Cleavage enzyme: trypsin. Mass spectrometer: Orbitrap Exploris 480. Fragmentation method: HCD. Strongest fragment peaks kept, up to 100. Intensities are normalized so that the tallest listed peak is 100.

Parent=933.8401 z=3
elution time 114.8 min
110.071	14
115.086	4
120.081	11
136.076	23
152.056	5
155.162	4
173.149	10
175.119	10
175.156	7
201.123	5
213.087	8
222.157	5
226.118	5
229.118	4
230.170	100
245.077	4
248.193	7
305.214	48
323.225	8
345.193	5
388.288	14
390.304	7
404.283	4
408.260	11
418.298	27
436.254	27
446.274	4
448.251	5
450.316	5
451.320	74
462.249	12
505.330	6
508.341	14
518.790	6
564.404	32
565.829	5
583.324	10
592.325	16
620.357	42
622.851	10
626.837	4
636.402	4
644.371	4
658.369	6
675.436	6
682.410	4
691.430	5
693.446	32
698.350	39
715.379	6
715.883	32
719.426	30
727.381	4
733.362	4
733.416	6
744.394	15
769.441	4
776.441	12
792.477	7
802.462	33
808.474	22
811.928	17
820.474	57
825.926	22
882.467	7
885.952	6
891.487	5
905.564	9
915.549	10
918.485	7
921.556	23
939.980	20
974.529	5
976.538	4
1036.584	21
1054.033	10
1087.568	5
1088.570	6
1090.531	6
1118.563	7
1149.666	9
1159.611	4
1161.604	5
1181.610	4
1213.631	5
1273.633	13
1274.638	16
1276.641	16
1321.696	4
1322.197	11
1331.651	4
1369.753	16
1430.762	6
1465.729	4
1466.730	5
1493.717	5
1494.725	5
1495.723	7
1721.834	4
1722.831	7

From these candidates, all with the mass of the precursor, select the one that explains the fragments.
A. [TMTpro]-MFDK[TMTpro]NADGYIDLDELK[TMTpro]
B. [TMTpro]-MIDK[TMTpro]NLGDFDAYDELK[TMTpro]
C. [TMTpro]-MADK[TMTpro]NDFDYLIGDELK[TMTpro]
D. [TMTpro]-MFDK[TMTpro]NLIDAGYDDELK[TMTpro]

[TMTpro]-MFDK[TMTpro]NADGYIDLDELK[TMTpro], listed as A. Matched b and y fragment ions: 23 for A, 7 for B, 10 for C and 12 for D.

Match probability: 99%
Ion assignments: y1 = 451.320, y2 = 564.404, y3 = 693.446, y4 = 808.474, y5 = 921.556, y6 = 1036.584, y6(2+) = 518.790, y7 = 1149.666, y9 = 1369.753, b1 = 436.254, b2 = 583.324, b3 = 698.350, b4(2+) = 565.829, b5(2+) = 622.851, b6(2+) = 658.369, b7 = 1430.762, b7(2+) = 715.883, b8(2+) = 744.394, b9(2+) = 825.926, b10(2+) = 882.467, b11(2+) = 939.980, b13(2+) = 1054.033, b14(2+) = 1118.563, y3-18 = 675.436, a1 = 408.260, int. DK[TMTpro]NA = 733.416, immonium F = 120.081, immonium Y = 136.076, cleaved tag = 305.214